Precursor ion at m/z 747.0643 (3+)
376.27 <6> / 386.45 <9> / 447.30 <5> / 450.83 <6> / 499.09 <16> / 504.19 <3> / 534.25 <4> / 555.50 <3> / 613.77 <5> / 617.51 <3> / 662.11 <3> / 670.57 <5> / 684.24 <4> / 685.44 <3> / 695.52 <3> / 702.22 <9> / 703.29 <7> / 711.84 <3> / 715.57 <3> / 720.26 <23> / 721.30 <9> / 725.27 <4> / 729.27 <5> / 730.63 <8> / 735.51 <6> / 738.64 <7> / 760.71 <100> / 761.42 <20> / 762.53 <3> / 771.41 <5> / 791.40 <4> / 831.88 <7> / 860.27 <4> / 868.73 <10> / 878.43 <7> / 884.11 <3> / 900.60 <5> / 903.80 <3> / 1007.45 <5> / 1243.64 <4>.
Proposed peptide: SSSATASQPPESLPQPGLQK[+229.1629] - 0.90
Modifications: a TMT 6/10/11-plex tag on K20 | Chemical formula: C93[13C]4H160N25[15N]O34 | Error: +0.7 ppm | Intensity explained: 59% | Bond coverage: 8 of 19 | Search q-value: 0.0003 | From protein: Protein PRRC2B (PRRC2B, Q5JSZ5) | Location: 98-117 | Protein's organism: Homo sapiens | Neutral mass: 2238.171 Da
Annotated peaks: {"376.27": "y1", "386.45": "y5 2+", "499.09": "y7 2+", "504.19": "y2", "555.50": "y8 2+", "617.51": "y3", "702.22": "b8-H2O", "711.84": "y11 2+", "720.26": "b8", "721.30": "b8 13C", "760.71": "y12 2+", "771.41": "y5", "868.73": "b18 2+", "1243.64": "b13"}

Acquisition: The sample analysed here came from Homo sapiens. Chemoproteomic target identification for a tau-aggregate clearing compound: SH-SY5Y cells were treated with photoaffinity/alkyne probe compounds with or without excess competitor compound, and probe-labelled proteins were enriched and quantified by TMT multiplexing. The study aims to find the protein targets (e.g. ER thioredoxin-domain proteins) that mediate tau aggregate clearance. The sample: strain: SH-SY5Y; material: cell lysate; extract: streptavidin enrichment of probe-labelled proteins. Peptides were produced with trypsin as the protease. The fragmentation method was CID, and the measurements were made on Orbitrap Fusion Lumos. Fragment masses are of low resolution, good to about 0.5 m/z.